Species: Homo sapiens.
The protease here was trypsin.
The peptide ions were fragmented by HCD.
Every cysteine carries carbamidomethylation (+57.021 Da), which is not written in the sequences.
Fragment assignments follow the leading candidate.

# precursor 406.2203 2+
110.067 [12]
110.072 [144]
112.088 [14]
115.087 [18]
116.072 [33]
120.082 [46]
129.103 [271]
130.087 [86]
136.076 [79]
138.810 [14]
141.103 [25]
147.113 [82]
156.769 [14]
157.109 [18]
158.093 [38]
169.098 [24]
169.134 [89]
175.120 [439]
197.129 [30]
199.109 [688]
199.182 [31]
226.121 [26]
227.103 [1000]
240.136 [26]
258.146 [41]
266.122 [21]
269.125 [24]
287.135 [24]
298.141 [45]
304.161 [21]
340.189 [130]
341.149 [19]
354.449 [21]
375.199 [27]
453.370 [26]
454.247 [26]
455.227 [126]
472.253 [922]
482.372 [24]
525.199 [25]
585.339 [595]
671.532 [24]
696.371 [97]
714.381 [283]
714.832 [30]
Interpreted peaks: 175.120 (y1), 304.161 (y2), 375.199 (y3), 472.253 (y4), 585.339 (y5), 714.381 (y6), 227.103 (b2), 340.189 (b3), 157.109 (y1-H2O), 158.093 (y1-NH3), 287.135 (y2-NH3), 454.247 (y4-H2O), 455.227 (y4-NH3), 696.371 (y6-H2O), 199.109 (a2), 141.103 (PA-CO internal), 169.098 (PA internal), 298.141 (PAE internal), 112.088 (imm. R-NH3)
Call: PELPAER
Assignment confidence: secure, 99%
Modifications: none | Precursor mass error: +3.1 ppm | Intensity explained: 78% | Bonds covered: 6 of 6 | Source protein: Amine oxidase [flavin-containing] A (MAOA, P21397) | Location: 285-291 | Species: Homo sapiens | Neutral mass: 810.426 Da | Residues whose order the peaks leave open: none